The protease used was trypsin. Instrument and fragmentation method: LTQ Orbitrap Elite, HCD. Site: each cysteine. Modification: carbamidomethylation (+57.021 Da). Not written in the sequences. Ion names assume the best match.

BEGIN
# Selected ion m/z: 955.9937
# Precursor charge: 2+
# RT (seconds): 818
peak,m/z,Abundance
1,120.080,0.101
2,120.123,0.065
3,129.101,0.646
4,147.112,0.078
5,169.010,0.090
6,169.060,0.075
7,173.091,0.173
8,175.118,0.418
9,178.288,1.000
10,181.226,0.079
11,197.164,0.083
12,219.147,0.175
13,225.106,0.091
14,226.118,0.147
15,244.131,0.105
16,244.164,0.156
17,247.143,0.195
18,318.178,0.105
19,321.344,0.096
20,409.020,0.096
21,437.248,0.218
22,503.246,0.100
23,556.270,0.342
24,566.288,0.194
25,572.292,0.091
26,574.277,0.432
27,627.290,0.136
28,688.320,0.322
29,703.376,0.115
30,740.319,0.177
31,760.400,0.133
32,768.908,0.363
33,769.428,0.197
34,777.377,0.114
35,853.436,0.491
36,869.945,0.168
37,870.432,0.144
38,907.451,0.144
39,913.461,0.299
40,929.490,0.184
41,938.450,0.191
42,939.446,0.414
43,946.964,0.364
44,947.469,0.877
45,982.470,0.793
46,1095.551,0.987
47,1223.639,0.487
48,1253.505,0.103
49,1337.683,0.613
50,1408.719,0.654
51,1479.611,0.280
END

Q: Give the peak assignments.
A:
- 175.118: y1
- 437.248: y3
- 566.288: y4
- 853.436: y7
- 982.470: y8
- 1095.551: y9
- 1223.639: y10
- 1337.683: y11
- 1408.719: y12
- 768.908: y13++
- 869.945: y15++
- 173.091: b2
- 503.246: b5
- 574.277: b6
- 688.320: b7
- 929.490: b9
- 760.400: y13-NH3++
- 556.270: b6-H2O
- 946.964: precursor-H2O++
- 947.469: precursor-NH3++

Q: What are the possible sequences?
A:
  ATSDKANKLESTVEVYR | 99%